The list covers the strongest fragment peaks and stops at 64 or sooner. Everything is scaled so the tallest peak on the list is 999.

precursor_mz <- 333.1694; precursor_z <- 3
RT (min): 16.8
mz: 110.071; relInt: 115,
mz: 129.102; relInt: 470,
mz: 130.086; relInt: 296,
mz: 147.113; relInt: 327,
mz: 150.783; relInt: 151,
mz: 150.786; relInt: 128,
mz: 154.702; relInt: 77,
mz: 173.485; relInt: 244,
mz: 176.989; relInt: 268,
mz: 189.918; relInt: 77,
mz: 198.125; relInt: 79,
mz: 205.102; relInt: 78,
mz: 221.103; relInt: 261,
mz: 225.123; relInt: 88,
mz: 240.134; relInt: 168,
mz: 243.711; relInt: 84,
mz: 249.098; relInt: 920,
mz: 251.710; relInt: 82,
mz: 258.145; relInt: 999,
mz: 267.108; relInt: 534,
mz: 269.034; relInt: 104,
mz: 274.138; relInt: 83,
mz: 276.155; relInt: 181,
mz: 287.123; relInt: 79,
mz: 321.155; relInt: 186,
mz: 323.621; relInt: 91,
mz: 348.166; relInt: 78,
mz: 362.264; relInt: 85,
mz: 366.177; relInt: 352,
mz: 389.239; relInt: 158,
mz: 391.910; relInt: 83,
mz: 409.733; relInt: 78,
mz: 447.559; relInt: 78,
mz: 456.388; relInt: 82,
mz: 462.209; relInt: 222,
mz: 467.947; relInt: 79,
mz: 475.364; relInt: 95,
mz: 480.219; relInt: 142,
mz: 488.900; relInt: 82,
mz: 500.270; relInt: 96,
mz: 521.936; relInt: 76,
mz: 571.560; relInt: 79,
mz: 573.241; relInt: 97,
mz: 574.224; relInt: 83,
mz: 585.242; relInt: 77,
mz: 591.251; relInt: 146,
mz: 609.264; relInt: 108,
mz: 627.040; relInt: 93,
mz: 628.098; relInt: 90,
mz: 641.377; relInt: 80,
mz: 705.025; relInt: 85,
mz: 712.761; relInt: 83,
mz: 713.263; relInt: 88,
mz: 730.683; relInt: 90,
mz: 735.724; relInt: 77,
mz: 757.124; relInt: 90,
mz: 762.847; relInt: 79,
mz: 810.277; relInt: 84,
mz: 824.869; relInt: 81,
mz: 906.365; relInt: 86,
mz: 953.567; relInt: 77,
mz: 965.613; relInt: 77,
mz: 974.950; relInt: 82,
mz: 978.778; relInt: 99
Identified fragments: 147.113 y1, 276.155 y2, 389.239 y3, 267.108 b2, 366.177 b3, 480.219 b4, 609.264 b5, 129.102 y1-H2O, 130.086 y1-NH3, 258.145 y2-H2O, 500.270 y4-H2O, 249.098 b2-H2O, 348.166 b3-H2O, 462.209 b4-H2O, 591.251 b5-H2O, 110.071 imm. H
Proposed sequence: EHVNEIEK
Probability: 99%
Modified residues: none | Chemical formula: C42H68N12O16 | Mass error: -1.3 ppm | Matched intensity: 51% | Cleavages seen: 6 of 7 | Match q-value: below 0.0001 | From protein: Glucose-6-phosphate isomerase (CHLRE_03g175400v5, A8IE23) | Residues: 86-93 | Organism: Chlamydomonas reinhardtii

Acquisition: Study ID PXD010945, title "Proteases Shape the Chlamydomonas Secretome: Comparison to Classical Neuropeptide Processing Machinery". Derived from Chlamydomonas reinhardtii. The sample: material: soluble secretome of mating gametes; extract: SDS-PAGE gel slice, tryptic digest. Digest: trypsin. The mass spectrometer was Orbitrap Fusion.